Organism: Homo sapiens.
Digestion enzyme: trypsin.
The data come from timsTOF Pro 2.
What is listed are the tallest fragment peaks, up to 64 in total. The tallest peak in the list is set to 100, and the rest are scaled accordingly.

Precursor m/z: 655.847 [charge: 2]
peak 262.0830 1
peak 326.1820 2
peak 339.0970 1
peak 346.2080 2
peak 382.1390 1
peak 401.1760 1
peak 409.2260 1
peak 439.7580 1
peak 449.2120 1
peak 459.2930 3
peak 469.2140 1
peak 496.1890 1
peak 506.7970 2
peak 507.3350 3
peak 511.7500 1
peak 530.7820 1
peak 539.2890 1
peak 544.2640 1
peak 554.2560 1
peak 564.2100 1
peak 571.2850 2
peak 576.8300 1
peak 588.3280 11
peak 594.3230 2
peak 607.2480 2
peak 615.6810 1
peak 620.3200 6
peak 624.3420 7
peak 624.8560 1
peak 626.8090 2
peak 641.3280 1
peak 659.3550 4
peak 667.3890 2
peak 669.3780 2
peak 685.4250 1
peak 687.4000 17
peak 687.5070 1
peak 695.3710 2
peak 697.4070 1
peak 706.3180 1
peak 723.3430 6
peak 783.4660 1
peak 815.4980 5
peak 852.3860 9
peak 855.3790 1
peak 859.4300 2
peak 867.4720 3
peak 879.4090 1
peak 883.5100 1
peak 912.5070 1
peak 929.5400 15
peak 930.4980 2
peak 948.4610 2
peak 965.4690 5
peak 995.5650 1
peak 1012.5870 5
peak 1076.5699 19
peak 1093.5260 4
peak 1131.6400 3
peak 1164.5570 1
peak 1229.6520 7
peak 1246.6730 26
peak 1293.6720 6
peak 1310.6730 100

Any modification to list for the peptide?
Yes: oxidation on M3.

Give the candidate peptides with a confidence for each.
{"AYM[Oxidation]NKVELQAK": "firm"}

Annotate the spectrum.
346.2080 y3, 382.1390 b3, 459.2930 y4, 496.1890 b4, 588.3280 y5, 607.2480 b5-NH3, 620.3200 y10²⁺, 669.3780 y6-H2O, 687.4000 y6, 706.3180 b6-NH3, 723.3430 b6, 815.4980 y7, 852.3860 b7, 912.5070 y8-NH3, 929.5400 y8, 948.4610 b8-NH3, 965.4690 b8, 1076.5699 y9, 1093.5260 b9, 1164.5570 b10, 1310.6730 precursor

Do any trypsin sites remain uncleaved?
After K5; 1 in total.